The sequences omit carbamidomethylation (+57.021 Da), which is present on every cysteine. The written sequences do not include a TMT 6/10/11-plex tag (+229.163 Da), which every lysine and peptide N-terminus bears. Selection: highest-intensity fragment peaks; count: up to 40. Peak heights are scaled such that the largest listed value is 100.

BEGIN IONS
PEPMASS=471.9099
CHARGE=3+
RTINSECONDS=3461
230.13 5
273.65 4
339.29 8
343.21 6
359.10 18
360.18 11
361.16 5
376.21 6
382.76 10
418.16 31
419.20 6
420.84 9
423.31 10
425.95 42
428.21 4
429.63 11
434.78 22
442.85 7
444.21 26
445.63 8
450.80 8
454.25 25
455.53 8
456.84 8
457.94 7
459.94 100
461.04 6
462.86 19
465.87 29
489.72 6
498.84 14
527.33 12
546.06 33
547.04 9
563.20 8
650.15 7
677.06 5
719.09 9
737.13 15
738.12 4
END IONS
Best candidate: YGLSSMQGWR (firm, 99%)
Mods: only the fixed ones; Elemental formula: C60[13C]4H97N16[15N]O17S; Calculated mass: 1412.7074 Da; Bond coverage: 6 of 9; Measured neutral mass: 1412.708 Da
Fragment ions: y(3) (418.16) | y(4) (546.06) | y(4)(2+) (273.65) | y(5) (677.06) | y(5)(2+) (339.29) | y(6)(2+) (382.76) | y(7)(2+) (425.95) | b(3) (563.20) | b(4) (650.15) | b(5) (737.13) | b(6)(2+) (434.78) | b(7)(2+) (498.84) | b(8)(2+) (527.33) | b(7)-H2O(2+) (489.72) | p-H2O(3+) (465.87) | y(3) M+1 (419.20) | y(4) M+1 (547.04) | b(5) M+1 (738.12)

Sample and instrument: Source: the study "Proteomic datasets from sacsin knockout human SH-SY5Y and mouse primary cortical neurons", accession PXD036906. Sample: Mus musculus. Digestion: trypsin. The peptide ions were fragmented by CID. Fragment m/z values are accurate only to about 0.5.